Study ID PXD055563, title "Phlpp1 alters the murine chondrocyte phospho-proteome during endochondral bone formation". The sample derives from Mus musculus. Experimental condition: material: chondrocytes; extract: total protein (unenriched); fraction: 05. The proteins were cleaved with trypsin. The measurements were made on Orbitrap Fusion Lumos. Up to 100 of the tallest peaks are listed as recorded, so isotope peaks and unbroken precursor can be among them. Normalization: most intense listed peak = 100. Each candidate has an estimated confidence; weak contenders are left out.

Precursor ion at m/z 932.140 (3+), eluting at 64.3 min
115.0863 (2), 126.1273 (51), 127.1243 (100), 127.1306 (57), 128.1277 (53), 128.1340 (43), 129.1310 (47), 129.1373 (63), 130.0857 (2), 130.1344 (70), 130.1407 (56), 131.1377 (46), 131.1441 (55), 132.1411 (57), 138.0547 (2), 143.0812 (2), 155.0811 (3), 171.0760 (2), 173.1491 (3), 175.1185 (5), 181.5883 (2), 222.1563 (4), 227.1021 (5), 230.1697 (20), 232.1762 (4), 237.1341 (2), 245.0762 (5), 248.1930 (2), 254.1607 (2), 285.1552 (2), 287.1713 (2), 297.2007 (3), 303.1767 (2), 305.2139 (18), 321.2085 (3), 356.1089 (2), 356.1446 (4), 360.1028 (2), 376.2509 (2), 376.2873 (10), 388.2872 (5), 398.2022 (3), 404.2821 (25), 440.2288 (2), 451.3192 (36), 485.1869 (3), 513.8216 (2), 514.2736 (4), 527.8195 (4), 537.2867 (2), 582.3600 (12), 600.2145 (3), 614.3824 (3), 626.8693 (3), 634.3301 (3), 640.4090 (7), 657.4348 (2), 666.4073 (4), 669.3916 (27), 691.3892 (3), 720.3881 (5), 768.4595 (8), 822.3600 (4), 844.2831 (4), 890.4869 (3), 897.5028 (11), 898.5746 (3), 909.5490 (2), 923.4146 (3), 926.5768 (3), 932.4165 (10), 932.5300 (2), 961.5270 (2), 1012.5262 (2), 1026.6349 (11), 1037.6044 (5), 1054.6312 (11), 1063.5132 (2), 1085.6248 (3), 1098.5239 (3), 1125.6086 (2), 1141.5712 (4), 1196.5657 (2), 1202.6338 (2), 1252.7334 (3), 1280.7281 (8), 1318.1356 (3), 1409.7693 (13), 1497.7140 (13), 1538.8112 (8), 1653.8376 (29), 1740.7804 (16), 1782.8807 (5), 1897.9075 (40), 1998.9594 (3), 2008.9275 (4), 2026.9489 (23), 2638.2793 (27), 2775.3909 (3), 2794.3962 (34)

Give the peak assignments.
reporter ion at 126.1273; reporter ion at 127.1243; reporter ion at 127.1306; reporter ion at 128.1277; reporter ion at 128.1340; reporter ion at 129.1310; reporter ion at 129.1373; reporter ion at 130.1344; reporter ion at 130.1407; reporter ion at 131.1377; reporter ion at 131.1441; reporter ion at 132.1411; PE internal at 227.1021; ED internal at 245.0762; PR internal at 254.1607; intact tag at 305.2139; PEE internal at 356.1446; DED internal at 360.1028; a1+ at 376.2873; PTAQ internal at 398.2022; b1+ at 404.2821; y1+ at 451.3192; PEEE internal at 485.1869; b7++ at 527.8195; y2+ at 582.3600; PEEED internal at 600.2145; b3-NH3+ at 640.4090; b3+ at 657.4348; y3+ at 669.3916; y4+ at 768.4595; y11++ at 822.3600; y5+ at 897.5028; a6+ at 898.5746; b6-NH3+ at 909.5490; b6+ at 926.5768; y6+ at 1012.5262; a7+ at 1026.6349; b7-NH3+ at 1037.6044; b7+ at 1054.6312; b16++ at 1063.5132; b17-NH3++ at 1098.5239; y7+ at 1141.5712; a9+ at 1252.7334; b9+ at 1280.7281; b10+ at 1409.7693; b11+ at 1538.8112; b12+ at 1653.8376; y12+ at 1740.7804; b13+ at 1782.8807; b14+ at 1897.9075; a15+ at 1998.9594; b15-H2O+ at 2008.9275; b15+ at 2026.9489; parent+ at 2794.3962

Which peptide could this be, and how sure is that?
[+304.2071]-VPRPTAQPEEEDEDEVSMK[+304.2071] (99%)

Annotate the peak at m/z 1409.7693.
That's b10+ at m/z 1409.7693, in other words the first 10 residues (VPRPTAQPEE), charge 1+.